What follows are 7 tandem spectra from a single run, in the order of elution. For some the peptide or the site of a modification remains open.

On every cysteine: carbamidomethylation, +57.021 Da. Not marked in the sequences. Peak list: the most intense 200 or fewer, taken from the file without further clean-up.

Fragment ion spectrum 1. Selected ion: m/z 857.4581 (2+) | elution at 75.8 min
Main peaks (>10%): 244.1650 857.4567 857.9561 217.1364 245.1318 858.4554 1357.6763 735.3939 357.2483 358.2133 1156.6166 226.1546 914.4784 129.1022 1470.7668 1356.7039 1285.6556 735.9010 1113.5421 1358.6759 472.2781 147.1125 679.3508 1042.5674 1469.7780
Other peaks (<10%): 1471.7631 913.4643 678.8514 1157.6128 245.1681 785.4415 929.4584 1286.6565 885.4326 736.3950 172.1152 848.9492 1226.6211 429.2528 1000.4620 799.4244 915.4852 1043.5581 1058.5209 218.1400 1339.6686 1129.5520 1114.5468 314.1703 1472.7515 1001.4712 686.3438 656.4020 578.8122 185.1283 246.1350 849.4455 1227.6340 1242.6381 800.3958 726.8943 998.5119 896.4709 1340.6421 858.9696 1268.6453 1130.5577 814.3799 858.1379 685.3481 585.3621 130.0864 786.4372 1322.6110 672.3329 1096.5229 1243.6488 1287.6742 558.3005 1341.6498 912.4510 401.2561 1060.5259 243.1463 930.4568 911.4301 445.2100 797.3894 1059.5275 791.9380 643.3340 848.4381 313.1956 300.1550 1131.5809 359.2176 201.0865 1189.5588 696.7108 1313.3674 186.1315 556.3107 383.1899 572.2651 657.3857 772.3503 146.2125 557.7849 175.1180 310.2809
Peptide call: MILAENKEEAIDLPK (0.99)
Molecular formula: C75H128N18O25S; Calculated mass: 1712.9019 Da; Intensity explained: 84%; Protein match: Phosphoglucomutase (BATR1942_02255, A0ABN3Z9K5); Residues: 504-518; Protein's organism: Bacillus atrophaeus; Stretches of unproven order: none
Marked peaks:
| m/z | ion |
|---|---|
| 129.1022 | y(1)-H2O |
| 130.0864 | y(1)-NH3 |
| 147.1125 | y(1) |
| 185.1283 | int LA |
| 201.0865 | int AE |
| 217.1364 | a(2) |
| 218.1400 | a(2) 13C |
| 226.1546 | y(2)-H2O |
| 243.1463 | int NK |
| 244.1650 | y(2) |
| 245.1318 | b(2) |
| 245.1681 | y(2) 13C |
| 246.1350 | b(2) 13C |
| 300.1550 | int AID |
| 314.1703 | int LAE |
| 357.2483 | y(3) |
| 358.2133 | b(3) |
| 359.2176 | b(3) 13C |
| 401.2561 | a(4) |
| 429.2528 | b(4) |
| 472.2781 | y(4) |
| 558.3005 | b(5) |
| 578.8122 | y(10) 2+ |
| 585.3621 | y(5) |
| 643.3340 | y(11) 2+ |
| 656.4020 | y(6) |
| 672.3329 | b(6) |
| 678.8514 | y(12) 2+ |
| 679.3508 | y(12) 2+ 13C |
| 726.8943 | y(13)-NH3 2+ |
| 735.3939 | y(13) 2+ |
| 735.9010 | y(13) 2+ 13C |
| 785.4415 | y(7) |
| 791.9380 | y(14) 2+ |
| 848.4381 | parent-H2O 2+ |
| 848.9492 | parent-NH3 2+ |
| 849.4455 | parent-NH3 2+ 13C |
| 857.4567 | parent 2+ |
| 857.9561 | parent 2+ 13C |
| 858.4554 | parent 2+ 13C2 |
| 896.4709 | y(8)-H2O |
| 912.4510 | b(8)-NH3 |
| 914.4784 | y(8) |
| 915.4852 | y(8) 13C |
| 929.4584 | b(8) |
| 930.4568 | b(8) 13C |
| 1042.5674 | y(9) |
| 1058.5209 | b(9) |
| 1059.5275 | b(9) 13C |
| 1060.5259 | b(9) 13C2 |
| 1129.5520 | b(10) |
| 1130.5577 | b(10) 13C |
| 1156.6166 | y(10) |
| 1157.6128 | y(10) 13C |
| 1242.6381 | b(11) |
| 1243.6488 | b(11) 13C |
| 1268.6453 | y(11)-NH3 |
| 1285.6556 | y(11) |
| 1286.6565 | y(11) 13C |
| 1339.6686 | b(12)-H2O |
| 1340.6421 | b(12)-NH3 |
| 1341.6498 | b(12)-NH3 13C |
| 1356.7039 | y(12) |
| 1357.6763 | b(12) |
| 1358.6759 | b(12) 13C |
| 1469.7780 | y(13) |
| 1470.7668 | b(13) |
| 1471.7631 | b(13) 13C |

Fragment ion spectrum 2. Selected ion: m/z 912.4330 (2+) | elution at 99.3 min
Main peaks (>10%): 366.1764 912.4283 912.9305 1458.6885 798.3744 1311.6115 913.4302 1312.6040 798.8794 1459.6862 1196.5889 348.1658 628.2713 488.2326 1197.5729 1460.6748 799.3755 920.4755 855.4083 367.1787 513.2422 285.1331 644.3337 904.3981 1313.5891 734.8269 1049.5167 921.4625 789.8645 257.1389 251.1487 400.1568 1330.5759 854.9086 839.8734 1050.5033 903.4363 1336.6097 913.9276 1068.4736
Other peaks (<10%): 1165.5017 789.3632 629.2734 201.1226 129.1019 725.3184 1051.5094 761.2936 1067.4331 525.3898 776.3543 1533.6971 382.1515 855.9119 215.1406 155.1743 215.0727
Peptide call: DIHFDFEYLRPEDK (0.99)
Molecular formula: C84H118N20O26; Calculated mass: 1822.8526 Da; Intensity explained: 83%; Protein match: Spore peptidoglycan hydrolase (BATR1942_18690, A0ABN3ZFU9); Residues: 206-219; Protein's organism: Bacillus atrophaeus; Stretches of unproven order: P11-K14
Marked peaks:
| m/z | ion |
|---|---|
| 129.1019 | y(1)-H2O |
| 201.1226 | a(2) |
| 251.1487 | int IH |
| 257.1389 | int HF-CO |
| 285.1331 | int HF |
| 348.1658 | b(3)-H2O |
| 366.1764 | b(3) |
| 367.1787 | b(3) 13C |
| 400.1568 | int HFD |
| 488.2326 | y(4) |
| 513.2422 | b(4) |
| 628.2713 | b(5) |
| 629.2734 | b(5) 13C |
| 644.3337 | y(5) |
| 789.3632 | y(12)-H2O 2+ |
| 789.8645 | y(12)-NH3 2+ |
| 798.3744 | y(12) 2+ |
| 798.8794 | y(12) 2+ 13C |
| 799.3755 | y(12) 2+ 13C2 |
| 854.9086 | y(13) 2+ |
| 855.4083 | y(13) 2+ 13C |
| 855.9119 | y(13) 2+ 13C2 |
| 903.4363 | parent-H2O 2+ |
| 912.4283 | parent 2+ |
| 912.9305 | parent 2+ 13C |
| 913.4302 | parent 2+ 13C2 |
| 913.9276 | parent 2+ 13C3 |
| 920.4755 | y(7) |
| 1049.5167 | y(8) |
| 1067.4331 | b(8) |
| 1196.5889 | y(9) |
| 1311.6115 | y(10) |
| 1312.6040 | y(10) 13C |
| 1336.6097 | b(10) |
| 1458.6885 | y(11) |
| 1459.6862 | y(11) 13C |

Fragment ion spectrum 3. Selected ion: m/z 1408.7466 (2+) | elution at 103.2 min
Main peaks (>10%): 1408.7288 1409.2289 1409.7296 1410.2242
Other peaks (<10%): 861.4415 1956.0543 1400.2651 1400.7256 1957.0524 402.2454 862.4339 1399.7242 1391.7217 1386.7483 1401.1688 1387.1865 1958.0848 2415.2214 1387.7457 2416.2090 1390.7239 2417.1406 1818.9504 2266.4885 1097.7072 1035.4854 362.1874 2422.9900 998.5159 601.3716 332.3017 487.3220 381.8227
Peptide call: SASIVGVNNRPLLVLYGSDTGTAEGVAR (0.60)
Marked peaks:
| m/z | ion |
|---|---|
| 402.2454 | y(4) |
| 861.4415 | y(9) |
| 1818.9504 | y(18) |
| 1956.0543 | b(19) |
| 1957.0524 | b(19) 13C |

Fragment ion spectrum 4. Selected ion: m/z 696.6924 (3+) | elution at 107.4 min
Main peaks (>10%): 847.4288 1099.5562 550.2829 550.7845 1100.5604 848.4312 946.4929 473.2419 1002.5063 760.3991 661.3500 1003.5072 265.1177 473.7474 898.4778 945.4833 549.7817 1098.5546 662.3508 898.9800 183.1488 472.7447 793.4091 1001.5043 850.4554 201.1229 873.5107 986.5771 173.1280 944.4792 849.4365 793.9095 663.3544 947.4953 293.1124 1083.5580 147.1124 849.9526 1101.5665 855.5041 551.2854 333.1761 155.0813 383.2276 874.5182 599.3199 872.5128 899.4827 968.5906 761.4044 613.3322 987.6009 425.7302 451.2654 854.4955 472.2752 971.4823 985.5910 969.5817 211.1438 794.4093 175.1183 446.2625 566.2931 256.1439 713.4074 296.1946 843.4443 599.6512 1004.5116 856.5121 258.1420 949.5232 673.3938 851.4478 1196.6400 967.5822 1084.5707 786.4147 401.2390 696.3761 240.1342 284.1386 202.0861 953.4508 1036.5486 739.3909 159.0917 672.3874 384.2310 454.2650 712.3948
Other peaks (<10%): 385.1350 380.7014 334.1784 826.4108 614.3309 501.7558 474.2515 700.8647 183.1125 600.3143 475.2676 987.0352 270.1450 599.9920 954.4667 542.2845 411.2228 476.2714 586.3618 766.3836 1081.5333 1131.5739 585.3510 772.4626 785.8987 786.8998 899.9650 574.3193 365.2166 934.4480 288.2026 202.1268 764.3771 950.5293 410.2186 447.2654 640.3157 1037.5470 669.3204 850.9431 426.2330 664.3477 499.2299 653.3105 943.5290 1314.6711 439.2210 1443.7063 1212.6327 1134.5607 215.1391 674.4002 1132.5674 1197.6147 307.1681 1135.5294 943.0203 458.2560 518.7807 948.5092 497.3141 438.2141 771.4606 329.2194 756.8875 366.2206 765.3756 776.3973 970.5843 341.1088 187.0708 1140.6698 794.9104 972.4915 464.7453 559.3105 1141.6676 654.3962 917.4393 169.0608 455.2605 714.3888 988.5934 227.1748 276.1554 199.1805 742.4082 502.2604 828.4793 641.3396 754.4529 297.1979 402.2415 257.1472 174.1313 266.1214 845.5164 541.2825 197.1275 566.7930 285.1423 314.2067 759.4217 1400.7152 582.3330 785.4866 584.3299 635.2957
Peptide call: YEPLGQGFLHVSPPDLYR (0.99)
Molecular formula: C98H142N24O27; Calculated mass: 2087.0476 Da; Intensity explained: 26%; Protein match: Aminotransferase (BATR1942_02230, A0ABM5LUG0); Residues: 165-182; Protein's organism: Bacillus atrophaeus; Stretches of unproven order: Y1-E2, G5-Q6, G7-F8, L16-Y17
Marked peaks:
| m/z | ion |
|---|---|
| 175.1183 | y(1) |
| 265.1177 | a(2) |
| 266.1214 | a(2) 13C |
| 293.1124 | b(2) |
| 380.7014 | y(6) 2+ |
| 451.2654 | y(3) |
| 464.7453 | y(8)-H2O 2+ |
| 542.2845 | y(9) 2+ |
| 566.2931 | y(4) |
| 599.3199 | y(16) 3+ |
| 599.6512 | y(16) 3+ 13C |
| 600.3143 | int PLGQGF |
| 700.8647 | y(12) 2+ |
| 760.3991 | y(6) |
| 761.4044 | y(6) 13C |
| 793.4091 | y(14) 2+ |
| 793.9095 | y(14) 2+ 13C |
| 794.4093 | y(14) 2+ 13C2 |
| 794.9104 | y(14) 2+ 13C3 |
| 847.4288 | y(7) |
| 848.4312 | y(7) 13C |
| 849.4365 | y(7) 13C2 |
| 849.9526 | y(15) 2+ |
| 850.4554 | y(15) 2+ 13C |
| 898.4778 | y(16) 2+ |
| 898.9800 | y(16) 2+ 13C |
| 899.4827 | y(16) 2+ 13C2 |
| 946.4929 | y(8) |
| 947.4953 | y(8) 13C |
| 1083.5580 | y(9) |
| 1084.5707 | y(9) 13C |
| 1196.6400 | y(10) |
| 1400.7152 | y(12) |

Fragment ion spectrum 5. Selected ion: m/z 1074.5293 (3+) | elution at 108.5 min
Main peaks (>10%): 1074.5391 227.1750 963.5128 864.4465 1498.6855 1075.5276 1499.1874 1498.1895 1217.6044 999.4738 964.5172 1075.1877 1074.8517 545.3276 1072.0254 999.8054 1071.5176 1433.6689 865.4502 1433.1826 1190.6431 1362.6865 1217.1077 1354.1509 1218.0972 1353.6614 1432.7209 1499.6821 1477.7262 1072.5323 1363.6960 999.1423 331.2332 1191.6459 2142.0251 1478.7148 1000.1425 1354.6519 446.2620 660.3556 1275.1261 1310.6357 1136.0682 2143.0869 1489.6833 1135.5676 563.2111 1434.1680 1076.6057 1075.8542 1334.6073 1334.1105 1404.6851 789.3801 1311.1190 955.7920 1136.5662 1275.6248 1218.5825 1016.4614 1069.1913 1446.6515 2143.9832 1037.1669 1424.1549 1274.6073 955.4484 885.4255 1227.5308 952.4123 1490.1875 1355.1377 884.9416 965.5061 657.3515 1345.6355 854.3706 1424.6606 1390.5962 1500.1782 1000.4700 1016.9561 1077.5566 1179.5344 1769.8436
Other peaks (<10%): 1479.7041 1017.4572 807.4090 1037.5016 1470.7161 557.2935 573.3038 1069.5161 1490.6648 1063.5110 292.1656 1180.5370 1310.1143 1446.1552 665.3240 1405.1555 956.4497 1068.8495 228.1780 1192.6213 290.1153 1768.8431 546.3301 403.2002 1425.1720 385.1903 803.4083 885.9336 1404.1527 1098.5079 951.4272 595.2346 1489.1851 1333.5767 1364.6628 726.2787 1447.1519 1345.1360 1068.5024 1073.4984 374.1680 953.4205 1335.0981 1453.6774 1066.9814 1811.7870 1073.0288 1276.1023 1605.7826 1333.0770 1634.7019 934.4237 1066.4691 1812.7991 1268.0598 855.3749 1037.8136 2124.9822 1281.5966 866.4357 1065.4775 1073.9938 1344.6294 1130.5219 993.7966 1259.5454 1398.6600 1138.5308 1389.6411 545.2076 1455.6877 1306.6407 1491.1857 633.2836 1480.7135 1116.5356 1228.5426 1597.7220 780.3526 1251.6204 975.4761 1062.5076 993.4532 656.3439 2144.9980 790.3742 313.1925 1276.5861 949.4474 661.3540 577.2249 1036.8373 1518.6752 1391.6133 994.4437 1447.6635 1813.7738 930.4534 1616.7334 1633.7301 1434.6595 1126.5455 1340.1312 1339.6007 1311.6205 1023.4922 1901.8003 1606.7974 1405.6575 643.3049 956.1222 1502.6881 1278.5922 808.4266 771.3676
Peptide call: IIMGTSADYKPFEYKDGDNIVGFDVDLAK (0.99)
Molecular formula: C146H221N33O47S; Calculated mass: 3220.5638 Da; Intensity explained: 57%; Protein match: High affinity arginine ABC transporter binding lipoprotein (BATR1942_10300, A0ABM5LZ24); Residues: 34-62; Protein's organism: Bacillus atrophaeus; Stretches of unproven order: M3-G4, P11-F12, G17-D18, A28-K29
Marked peaks:
| m/z | ion |
|---|---|
| 227.1750 | b(2) |
| 228.1780 | b(2) 13C |
| 290.1153 | int MGT |
| 292.1656 | int YK |
| 331.2332 | y(3) |
| 374.1680 | int PFE |
| 403.2002 | int IMGT |
| 446.2620 | y(4) |
| 545.3276 | y(5) |
| 546.3301 | y(5) 13C |
| 656.3439 | b(7)-H2O |
| 660.3556 | y(6) |
| 661.3540 | y(6) 13C |
| 665.3240 | int PFEYK |
| 771.3676 | b(8)-H2O |
| 780.3526 | int PFEYKD |
| 789.3801 | b(8) |
| 803.4083 | y(15) 2+ |
| 807.4090 | y(7) |
| 864.4465 | y(8) |
| 865.4502 | y(8) 13C |
| 884.9416 | y(16) 2+ |
| 930.4534 | b(16) 2+ |
| 934.4237 | b(9)-H2O |
| 949.4474 | y(17) 2+ |
| 963.5128 | y(9) |
| 964.5172 | y(9) 13C |
| 999.1423 | y(27) 3+ |
| 999.4738 | y(27) 3+ 13C |
| 999.8054 | y(27) 3+ 13C2 |
| 1000.1425 | y(27) 3+ 13C3 |
| 1016.4614 | b(18) 2+ |
| 1016.9561 | b(18) 2+ 13C |
| 1017.4572 | b(18) 2+ 13C2 |
| 1036.8373 | y(28) 3+ |
| 1037.1669 | y(28) 3+ 13C |
| 1037.5016 | y(28) 3+ 13C2 |
| 1062.5076 | b(10)-H2O |
| 1063.5110 | b(10)-NH3 |
| 1068.5024 | parent-H2O 3+ |
| 1071.5176 | y(19) 2+ |
| 1072.0254 | y(19) 2+ 13C |
| 1072.5323 | y(19) 2+ 13C2 |
| 1073.0288 | y(19) 2+ 13C3 |
| 1076.6057 | y(10) |
| 1126.5455 | y(20)-H2O 2+ |
| 1135.5676 | y(20) 2+ |
| 1136.0682 | y(20) 2+ 13C |
| 1136.5662 | y(20) 2+ 13C2 |
| 1190.6431 | y(11) |
| 1191.6459 | y(11) 13C |
| 1217.1077 | y(21) 2+ |
| 1217.6044 | y(21) 2+ 13C |
| 1218.0972 | y(21) 2+ 13C2 |
| 1274.6073 | y(22) 2+ |
| 1281.5966 | b(23) 2+ |
| 1306.6407 | b(12)-H2O |
| 1310.1143 | y(23) 2+ |
| 1344.6294 | y(24)-H2O 2+ |
| 1345.1360 | y(24)-H2O 2+ 13C |
| 1345.6355 | y(24)-H2O 2+ 13C2 |
| 1353.6614 | y(24) 2+ |
| 1362.6865 | y(13) |
| 1363.6960 | y(13) 13C |
| 1404.1527 | y(25) 2+ |
| 1424.1549 | y(26)-NH3 2+ |
| 1424.6606 | y(26)-NH3 2+ 13C |
| 1425.1720 | y(26)-NH3 2+ 13C2 |
| 1446.1552 | b(26) 2+ |
| 1446.6515 | b(26) 2+ 13C |
| 1447.1519 | b(26) 2+ 13C2 |
| 1447.6635 | b(26) 2+ 13C3 |
| 1453.6774 | b(13) |
| 1477.7262 | y(14) |
| 1489.1851 | y(27)-H2O 2+ |
| 1489.6833 | y(27)-NH3 2+ |
| 1490.1875 | y(27)-NH3 2+ 13C |
| 1498.1895 | y(27) 2+ |
| 1498.6855 | y(27) 2+ 13C |
| 1499.1874 | y(27) 2+ 13C2 |
| 1499.6821 | y(27) 2+ 13C3 |
| 1502.6881 | b(27) 2+ |
| 1605.7826 | y(15) |
| 1606.7974 | y(15) 13C |
| 1616.7334 | b(14) |
| 1768.8431 | y(16) |
| 1769.8436 | y(16) 13C |
| 2124.9822 | y(19)-NH3 |
| 2142.0251 | y(19) |

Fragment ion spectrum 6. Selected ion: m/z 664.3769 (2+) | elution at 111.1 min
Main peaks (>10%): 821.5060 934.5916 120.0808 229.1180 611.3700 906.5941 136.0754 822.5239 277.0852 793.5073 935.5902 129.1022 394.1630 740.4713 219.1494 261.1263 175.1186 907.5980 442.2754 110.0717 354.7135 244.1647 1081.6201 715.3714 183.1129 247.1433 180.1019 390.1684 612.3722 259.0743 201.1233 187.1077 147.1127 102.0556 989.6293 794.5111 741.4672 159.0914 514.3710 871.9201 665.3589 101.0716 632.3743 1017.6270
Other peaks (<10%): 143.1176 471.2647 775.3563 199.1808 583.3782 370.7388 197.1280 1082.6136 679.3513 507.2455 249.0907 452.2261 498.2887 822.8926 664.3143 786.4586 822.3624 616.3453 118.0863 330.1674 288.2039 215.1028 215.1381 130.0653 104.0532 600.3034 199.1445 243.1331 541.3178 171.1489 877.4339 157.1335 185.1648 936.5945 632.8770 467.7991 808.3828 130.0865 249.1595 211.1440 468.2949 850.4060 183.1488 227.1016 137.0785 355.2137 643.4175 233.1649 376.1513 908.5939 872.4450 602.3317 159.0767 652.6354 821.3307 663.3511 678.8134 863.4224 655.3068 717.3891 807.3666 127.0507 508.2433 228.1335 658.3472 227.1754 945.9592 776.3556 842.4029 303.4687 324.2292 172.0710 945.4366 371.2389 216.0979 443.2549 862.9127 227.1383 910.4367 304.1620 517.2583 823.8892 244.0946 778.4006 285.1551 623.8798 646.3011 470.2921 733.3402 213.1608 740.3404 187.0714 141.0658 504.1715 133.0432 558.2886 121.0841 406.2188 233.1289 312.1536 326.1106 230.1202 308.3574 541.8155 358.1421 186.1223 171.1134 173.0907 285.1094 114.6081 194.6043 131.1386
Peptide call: RPMILPIIM[Oxidation]EV (0.99)
Molecular formula: C60H106N14O15S2; Calculated mass: 1326.7404 Da; Intensity explained: 39%; Protein match: Ribonuclease J (rnj, A0ABM5LVU7); Residues: 545-555; Protein's organism: Bacillus atrophaeus; Stretches of unproven order: R1-I4
Marked peaks:
| m/z | ion |
|---|---|
| 102.0556 | imm(E) |
| 104.0532 | imm(M) |
| 118.0863 | y(1) |
| 229.1180 | y(2)-H2O |
| 230.1202 | y(2)-H2O 13C |
| 324.2292 | int ILP |
| 330.1674 | y(3)-CH4SO |
| 354.7135 | b(6) 2+ |
| 355.2137 | b(6) 2+ 13C |
| 376.1513 | y(3)-H2O |
| 390.1684 | int IM[Oxidation]E |
| 394.1630 | y(3) |
| 467.7991 | b(8) 2+ |
| 470.2921 | a(4) |
| 471.2647 | int PIIM[Oxidation] |
| 498.2887 | b(4) |
| 507.2455 | y(4) |
| 541.3178 | b(9) 2+ |
| 541.8155 | b(9) 2+ 13C |
| 583.3782 | a(5) |
| 600.3034 | int PIIM[Oxidation]E |
| 602.3317 | y(5)-H2O |
| 611.3700 | b(5) |
| 612.3722 | b(5) 13C |
| 632.3743 | parent-CH4SO 2+ |
| 632.8770 | parent-CH4SO 2+ 13C |
| 717.3891 | y(6) |
| 793.5073 | a(7) |
| 794.5111 | a(7) 13C |
| 821.5060 | b(7) |
| 906.5941 | a(8) |
| 907.5980 | a(8) 13C |
| 908.5939 | a(8) 13C2 |
| 934.5916 | b(8) |
| 935.5902 | b(8) 13C |
| 936.5945 | b(8) 13C2 |
| 1017.6270 | b(9)-CH4SO |
| 1081.6201 | b(9) |

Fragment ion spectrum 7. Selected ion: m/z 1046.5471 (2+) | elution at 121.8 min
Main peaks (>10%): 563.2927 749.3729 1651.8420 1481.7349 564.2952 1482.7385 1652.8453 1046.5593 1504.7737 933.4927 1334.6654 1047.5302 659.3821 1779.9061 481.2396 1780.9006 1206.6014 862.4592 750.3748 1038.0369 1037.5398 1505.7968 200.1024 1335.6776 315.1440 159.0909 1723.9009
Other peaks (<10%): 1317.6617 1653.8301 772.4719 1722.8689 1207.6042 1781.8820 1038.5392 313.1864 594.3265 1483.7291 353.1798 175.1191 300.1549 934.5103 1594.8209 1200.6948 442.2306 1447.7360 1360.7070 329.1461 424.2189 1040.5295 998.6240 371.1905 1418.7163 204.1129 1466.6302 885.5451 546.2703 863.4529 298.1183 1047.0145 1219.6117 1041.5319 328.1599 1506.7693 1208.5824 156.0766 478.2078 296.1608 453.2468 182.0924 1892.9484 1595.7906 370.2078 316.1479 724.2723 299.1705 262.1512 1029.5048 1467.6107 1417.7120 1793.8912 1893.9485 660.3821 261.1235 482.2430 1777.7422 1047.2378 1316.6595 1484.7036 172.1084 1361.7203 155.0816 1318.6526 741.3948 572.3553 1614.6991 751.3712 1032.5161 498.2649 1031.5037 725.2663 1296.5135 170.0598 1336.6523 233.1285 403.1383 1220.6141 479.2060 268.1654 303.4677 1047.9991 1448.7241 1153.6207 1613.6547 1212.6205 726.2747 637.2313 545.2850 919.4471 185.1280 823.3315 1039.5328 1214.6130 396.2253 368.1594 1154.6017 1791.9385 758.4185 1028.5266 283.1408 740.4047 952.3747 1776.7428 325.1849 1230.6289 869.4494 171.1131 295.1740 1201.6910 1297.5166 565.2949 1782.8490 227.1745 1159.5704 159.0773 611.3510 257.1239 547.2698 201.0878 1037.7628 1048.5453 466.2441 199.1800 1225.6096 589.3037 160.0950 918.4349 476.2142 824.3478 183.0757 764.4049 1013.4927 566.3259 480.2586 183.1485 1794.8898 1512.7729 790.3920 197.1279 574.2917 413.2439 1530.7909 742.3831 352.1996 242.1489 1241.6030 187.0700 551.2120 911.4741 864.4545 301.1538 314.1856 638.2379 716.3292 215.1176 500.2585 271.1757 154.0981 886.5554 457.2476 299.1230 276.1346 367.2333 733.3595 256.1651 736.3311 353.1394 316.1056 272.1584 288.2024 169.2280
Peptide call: QAIGAGLFQCLALWPGFSR (0.99)
Molecular formula: C97H146N26O24S; Calculated mass: 2091.0724 Da; Intensity explained: 53%; Protein match: Undecaprenyl-diphosphatase (uppP, A0ABM5M0N4); Residues: 159-177; Protein's organism: Bacillus atrophaeus; Stretches of unproven order: Q1-A2, C10-L11, G16-F17
Marked peaks:
| m/z | ion |
|---|---|
| 155.0816 | int PG |
| 159.0909 | imm(W) |
| 160.0950 | imm(W) 13C |
| 171.1131 | int IG |
| 172.1084 | a(2) |
| 175.1191 | y(1) |
| 182.0924 | b(2)-H2O |
| 183.0757 | b(2)-NH3 |
| 185.1280 | int AI |
| 200.1024 | b(2) |
| 242.1489 | int AIG |
| 262.1512 | y(2) |
| 276.1346 | int FQ |
| 295.1740 | b(3)-H2O |
| 296.1608 | b(3)-NH3 |
| 299.1705 | int IGAG |
| 313.1864 | b(3) |
| 352.1996 | b(4)-H2O |
| 353.1798 | b(4)-NH3 |
| 370.2078 | b(4) |
| 424.2189 | b(5)-NH3 |
| 466.2441 | y(4) |
| 480.2586 | b(6)-H2O |
| 481.2396 | b(6)-NH3 |
| 482.2430 | b(6)-NH3 13C |
| 498.2649 | b(6) |
| 545.2850 | y(5)-H2O |
| 546.2703 | y(5)-NH3 |
| 547.2698 | y(5)-NH3 13C |
| 563.2927 | y(5) |
| 564.2952 | y(5) 13C |
| 565.2949 | y(5) 13C2 |
| 594.3265 | b(7)-NH3 |
| 611.3510 | b(7) |
| 740.4047 | b(8)-H2O |
| 741.3948 | b(8)-NH3 |
| 749.3729 | y(6) |
| 750.3748 | y(6) 13C |
| 751.3712 | y(6) 13C2 |
| 758.4185 | b(8) |
| 862.4592 | y(7) |
| 869.4494 | b(9)-NH3 |
| 933.4927 | y(8) |
| 1037.5398 | parent-H2O 2+ |
| 1038.0369 | parent-H2O 2+ 13C |
| 1038.5392 | parent-H2O 2+ 13C2 |
| 1206.6014 | y(10) |
| 1207.6042 | y(10) 13C |
| 1212.6205 | b(12)-H2O |
| 1230.6289 | b(12) |
| 1316.6595 | y(11)-H2O |
| 1334.6654 | y(11) |
| 1335.6776 | y(11) 13C |
| 1481.7349 | y(12) |
| 1482.7385 | y(12) 13C |
| 1483.7291 | y(12) 13C2 |
| 1512.7729 | b(14)-NH3 |
| 1594.8209 | y(13) |
| 1651.8420 | y(14) |
| 1652.8453 | y(14) 13C |
| 1722.8689 | y(15) |
| 1779.9061 | y(16) |
| 1780.9006 | y(16) 13C |
Probable second peptide in the scan: EAVPYLTYLGAFSFQVQR (2+, m/z 1045.04): b(2) 201.0878, b(3) 300.1549, y(6) 764.4049, y(7) 911.4741, y(9) 1039.5328

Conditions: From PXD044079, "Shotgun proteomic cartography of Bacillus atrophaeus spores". The sample was prepared from Bacillus atrophaeus ATCC 9372. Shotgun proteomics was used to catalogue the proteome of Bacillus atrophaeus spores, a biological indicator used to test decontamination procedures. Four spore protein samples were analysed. Protein cleavage by trypsin. Acquisition was done on Q Exactive HF.